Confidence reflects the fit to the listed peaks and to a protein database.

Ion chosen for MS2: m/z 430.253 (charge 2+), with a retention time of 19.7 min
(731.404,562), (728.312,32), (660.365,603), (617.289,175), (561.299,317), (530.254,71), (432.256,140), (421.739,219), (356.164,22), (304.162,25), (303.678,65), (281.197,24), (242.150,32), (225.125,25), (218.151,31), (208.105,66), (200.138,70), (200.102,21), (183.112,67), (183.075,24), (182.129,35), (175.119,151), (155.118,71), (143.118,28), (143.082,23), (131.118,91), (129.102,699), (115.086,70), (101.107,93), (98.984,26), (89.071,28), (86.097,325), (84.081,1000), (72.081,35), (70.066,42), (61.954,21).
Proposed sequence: KAVESVAR
Match confidence: 0.99
Other contenders: none
PTMs: none | Molecular formula: C36H66N12O12 | Bond coverage: 5 of 7 | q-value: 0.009 | Precursor neutral mass: 858.491 Da | Order not shown by the fragments: S5-A7
Matched peaks: y1 175.119, y4 432.256, y5 561.299, y6 660.365, y7 731.404, b2 200.138, b2-H2O 182.129, b2-NH3 183.112, b3-H2O 281.197, a1 101.107, parent-NH3++ 421.739, immonium V 72.081, immonium K-NH3 84.081

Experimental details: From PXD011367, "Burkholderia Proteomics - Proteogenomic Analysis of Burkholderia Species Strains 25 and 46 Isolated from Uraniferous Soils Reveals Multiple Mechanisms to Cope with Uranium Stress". The sample analysed here came from Burkholderia sp. H5.7(2011). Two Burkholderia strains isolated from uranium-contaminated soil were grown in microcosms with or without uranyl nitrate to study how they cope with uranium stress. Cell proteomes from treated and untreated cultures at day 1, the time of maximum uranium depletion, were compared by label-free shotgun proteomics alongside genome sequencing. Sample conditions: strain: SRS-46; genome: SAMN08567954; material: cells; treatment: untreated (no uranium); dose: 0 µM uranium; time: 1 day; medium: 4 M medium with 0.04% yeast extract. Peptides were generated by digestion with trypsin. These spectra were measured on Q Exactive.